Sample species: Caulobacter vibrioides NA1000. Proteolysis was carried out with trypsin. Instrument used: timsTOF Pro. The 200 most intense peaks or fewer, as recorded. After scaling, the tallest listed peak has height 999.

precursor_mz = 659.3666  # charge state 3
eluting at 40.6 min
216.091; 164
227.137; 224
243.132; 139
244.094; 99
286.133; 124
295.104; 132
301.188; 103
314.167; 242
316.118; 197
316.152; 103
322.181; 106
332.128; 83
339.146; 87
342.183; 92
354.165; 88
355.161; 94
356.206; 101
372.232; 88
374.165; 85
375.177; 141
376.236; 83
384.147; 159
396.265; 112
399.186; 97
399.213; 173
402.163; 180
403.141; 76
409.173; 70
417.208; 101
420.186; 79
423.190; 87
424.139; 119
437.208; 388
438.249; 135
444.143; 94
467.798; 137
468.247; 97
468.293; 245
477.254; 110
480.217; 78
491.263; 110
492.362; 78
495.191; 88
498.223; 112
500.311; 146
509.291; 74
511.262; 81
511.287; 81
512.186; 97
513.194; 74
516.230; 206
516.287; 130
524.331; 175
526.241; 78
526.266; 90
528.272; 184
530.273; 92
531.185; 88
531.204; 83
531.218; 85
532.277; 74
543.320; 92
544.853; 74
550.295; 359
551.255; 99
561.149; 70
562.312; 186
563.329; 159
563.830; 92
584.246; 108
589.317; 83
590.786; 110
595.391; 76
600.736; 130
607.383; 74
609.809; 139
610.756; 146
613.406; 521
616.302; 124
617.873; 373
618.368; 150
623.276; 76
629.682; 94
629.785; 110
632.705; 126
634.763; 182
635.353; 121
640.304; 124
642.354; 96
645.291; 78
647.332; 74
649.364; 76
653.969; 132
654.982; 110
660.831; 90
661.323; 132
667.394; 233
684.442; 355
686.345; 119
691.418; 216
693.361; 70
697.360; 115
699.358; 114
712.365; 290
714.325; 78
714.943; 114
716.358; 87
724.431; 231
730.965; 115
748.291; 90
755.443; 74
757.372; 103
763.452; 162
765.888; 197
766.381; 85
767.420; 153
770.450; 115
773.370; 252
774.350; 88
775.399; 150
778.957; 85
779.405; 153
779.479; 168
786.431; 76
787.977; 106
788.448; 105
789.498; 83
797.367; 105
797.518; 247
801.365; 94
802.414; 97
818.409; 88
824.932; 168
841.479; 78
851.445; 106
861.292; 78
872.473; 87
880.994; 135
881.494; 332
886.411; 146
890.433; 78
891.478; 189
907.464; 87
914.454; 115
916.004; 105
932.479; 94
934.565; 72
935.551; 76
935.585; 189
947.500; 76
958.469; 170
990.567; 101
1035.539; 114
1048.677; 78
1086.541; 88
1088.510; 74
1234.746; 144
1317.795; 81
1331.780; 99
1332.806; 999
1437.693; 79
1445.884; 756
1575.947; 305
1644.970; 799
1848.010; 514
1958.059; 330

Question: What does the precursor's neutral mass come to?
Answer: Neutral mass: 1975.078 Da; formula: (m/z − 1.00728) × 3.

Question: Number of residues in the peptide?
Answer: Length: 20 residues.

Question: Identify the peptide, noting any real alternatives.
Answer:
1) GASDAELVDAIHLAIGAKPK, 99%

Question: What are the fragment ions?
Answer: 1332.81: y13, 1445.88: y14, 613.41: y6, 1848.01: y18, 684.44: y7, 797.52: y8, 227.14: y2-17, 402.16: b5, 524.33: y10(2+), 384.15: b5-18, 500.31: y5, 467.80: y9(2+), 880.99: y17(2+), 714.94: y14-17(2+), 787.98: y15(2+), 916.00: y18-17(2+), 872.47: y17-17(2+), 374.17: a5, 778.96: y15-18(2+), 531.20: b6

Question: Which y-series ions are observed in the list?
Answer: y5, y6, y7, y8, y9, y10, y13, y14, y15, y17 and y18.

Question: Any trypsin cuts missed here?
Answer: Zero.